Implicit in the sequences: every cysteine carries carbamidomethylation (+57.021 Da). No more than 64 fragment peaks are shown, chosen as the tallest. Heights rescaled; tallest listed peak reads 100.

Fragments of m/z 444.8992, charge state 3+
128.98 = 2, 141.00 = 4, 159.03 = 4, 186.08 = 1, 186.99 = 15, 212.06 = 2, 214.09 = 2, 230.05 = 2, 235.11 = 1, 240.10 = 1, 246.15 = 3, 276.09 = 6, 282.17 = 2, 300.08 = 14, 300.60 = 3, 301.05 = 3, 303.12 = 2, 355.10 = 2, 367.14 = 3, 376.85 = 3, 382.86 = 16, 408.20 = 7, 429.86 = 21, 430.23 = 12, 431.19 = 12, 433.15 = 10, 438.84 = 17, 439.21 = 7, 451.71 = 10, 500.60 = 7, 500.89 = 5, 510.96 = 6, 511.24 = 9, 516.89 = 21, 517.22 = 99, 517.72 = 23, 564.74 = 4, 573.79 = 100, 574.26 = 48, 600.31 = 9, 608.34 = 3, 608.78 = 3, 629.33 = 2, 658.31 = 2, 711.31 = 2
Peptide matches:
1. GELMSSKPQEVK, probability 99%
Modified residues: none
Theoretical neutral mass: 1331.6755 Da
Precursor mass error: +0.2 ppm
Intensity explained: 57%
Backbone bonds with an ion: 6 of 11
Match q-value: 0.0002
Neutral mass: 1331.676 Da
Order not fixed by the main ion series: G1-E2, S6-K7, P8-E10, V11-K12
Peak assignments: 128.98 [y1-H2O]; 159.03 [a2]; 186.99 [b2]; 246.15 [y2]; 300.08 [b3]; 300.60 [y5++]; 367.14 [b7++]; 382.86 [y10+++]; 408.20 [y7++]; 438.84 [precursor-H2O+++]; 451.71 [y8++]; 517.22 [y9++]; 573.79 [y10++]; 600.31 [y5]

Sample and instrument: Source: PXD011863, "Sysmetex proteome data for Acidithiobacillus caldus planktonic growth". Species: Acidithiobacillus caldus. Part of a biomining project studying planktonic and mineral-attached (biofilm) cells of acidophilic bacteria during chalcopyrite bioleaching, alone or in combinations and inoculation orders. This dataset holds proteomes of planktonic Acidithiobacillus caldus cells. Recorded for this sample: material: planktonic cells. The peptides come from proteins digested with trypsin. Spectrometer: LTQ Orbitrap Elite. MS2 resolution: low (0.5 m/z tolerance).